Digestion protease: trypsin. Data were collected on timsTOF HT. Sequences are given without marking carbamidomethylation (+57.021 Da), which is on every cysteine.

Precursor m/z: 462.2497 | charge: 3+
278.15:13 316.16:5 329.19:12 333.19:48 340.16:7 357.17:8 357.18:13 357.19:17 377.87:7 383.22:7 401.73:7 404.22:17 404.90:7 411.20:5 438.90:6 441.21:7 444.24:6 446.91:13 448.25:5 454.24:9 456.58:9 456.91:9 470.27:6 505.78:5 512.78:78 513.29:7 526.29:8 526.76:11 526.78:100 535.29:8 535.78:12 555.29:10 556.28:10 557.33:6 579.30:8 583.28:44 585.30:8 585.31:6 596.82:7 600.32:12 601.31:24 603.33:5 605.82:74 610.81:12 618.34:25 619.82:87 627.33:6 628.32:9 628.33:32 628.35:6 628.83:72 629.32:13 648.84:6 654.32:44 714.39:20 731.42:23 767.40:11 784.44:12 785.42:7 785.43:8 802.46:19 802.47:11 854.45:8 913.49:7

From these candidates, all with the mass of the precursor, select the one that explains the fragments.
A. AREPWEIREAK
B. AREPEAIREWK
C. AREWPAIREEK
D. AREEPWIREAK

Choice B, AREPEAIREWK. Match counts for b and y ions: 4 for A, 12 for B, 4 for C and 6 for D.

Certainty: confident, 99%
Peak identities: y2-NH3 = 316.16, a3 = 329.19, y2 = 333.19, b3-NH3 = 340.16, b3 = 357.19, y6(2+) = 401.73, b4 = 454.24, int. EAIR = 470.27, y8-H2O(2+) = 505.78, b9(2+) = 526.78, a5 = 555.29, y9(2+) = 579.30, b5 = 583.28, y4-H2O = 600.32, y4-NH3 = 601.31, b10-H2O(2+) = 610.81, y4 = 618.34, b10(2+) = 619.82, y10-NH3(2+) = 648.84, b6 = 654.32, y5-NH3 = 714.39, y5 = 731.42, y6-H2O = 784.44, y6-NH3 = 785.43, y6 = 802.46, y7-H2O = 913.49